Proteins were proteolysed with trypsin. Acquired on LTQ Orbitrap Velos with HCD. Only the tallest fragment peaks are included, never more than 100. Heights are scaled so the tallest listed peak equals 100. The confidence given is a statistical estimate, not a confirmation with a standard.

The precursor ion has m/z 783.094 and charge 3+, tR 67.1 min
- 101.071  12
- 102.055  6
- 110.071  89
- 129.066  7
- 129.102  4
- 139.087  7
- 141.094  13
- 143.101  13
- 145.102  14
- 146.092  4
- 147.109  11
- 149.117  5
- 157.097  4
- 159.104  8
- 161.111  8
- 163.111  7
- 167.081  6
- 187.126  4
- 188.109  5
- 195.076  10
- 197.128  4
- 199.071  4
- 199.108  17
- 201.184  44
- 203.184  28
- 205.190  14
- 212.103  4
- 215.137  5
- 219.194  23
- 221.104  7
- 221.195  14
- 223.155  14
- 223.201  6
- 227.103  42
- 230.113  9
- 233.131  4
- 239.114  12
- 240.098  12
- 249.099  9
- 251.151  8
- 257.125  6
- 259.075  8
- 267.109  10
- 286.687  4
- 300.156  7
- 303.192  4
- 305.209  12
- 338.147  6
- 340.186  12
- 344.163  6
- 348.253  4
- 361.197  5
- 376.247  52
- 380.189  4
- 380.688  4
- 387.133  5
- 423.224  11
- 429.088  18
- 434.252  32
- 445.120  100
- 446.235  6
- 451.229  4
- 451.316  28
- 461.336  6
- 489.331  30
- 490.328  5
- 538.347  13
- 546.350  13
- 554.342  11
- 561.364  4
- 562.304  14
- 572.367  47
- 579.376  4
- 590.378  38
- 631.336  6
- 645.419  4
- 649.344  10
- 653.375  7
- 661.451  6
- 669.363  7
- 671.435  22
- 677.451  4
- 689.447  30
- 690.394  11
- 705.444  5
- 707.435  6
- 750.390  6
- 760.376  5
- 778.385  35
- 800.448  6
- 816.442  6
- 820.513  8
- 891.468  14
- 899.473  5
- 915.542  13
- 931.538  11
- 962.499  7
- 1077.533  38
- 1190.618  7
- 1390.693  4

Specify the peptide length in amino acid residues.
A total of 15 residues.

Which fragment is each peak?
y1	451.32
y2	579.38
y3	707.44
y4	820.51
b1	434.25
b2	562.30
b3	649.34
b4	778.39
b5	891.47
b6	962.50
b7	1077.53
b8	1190.62
b10	1390.69
y2-H2O	561.36
y3-NH3	690.39
b3-H2O	631.34
b4-H2O	760.38
a4	750.39
int LAD	300.16
int AEH	338.15
int EHI	380.19
int LAEH	451.23
imm. Q	101.07
imm. E	102.06
imm. H	110.07
intact tag	305.21

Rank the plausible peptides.
(+304.21)-EQSELADLAEHIQQK(+304.21)
Confidence: near certain, 99%

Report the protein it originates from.
Conserved oligomeric Golgi complex subunit 3 (Cog3, A0ABK0LEZ8, Rattus norvegicus), residues 248 to 262.

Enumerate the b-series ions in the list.
b1, b2, b3, b4, b5, b6, b7, b8 and b10.

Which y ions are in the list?
y1, y2, y3 and y4.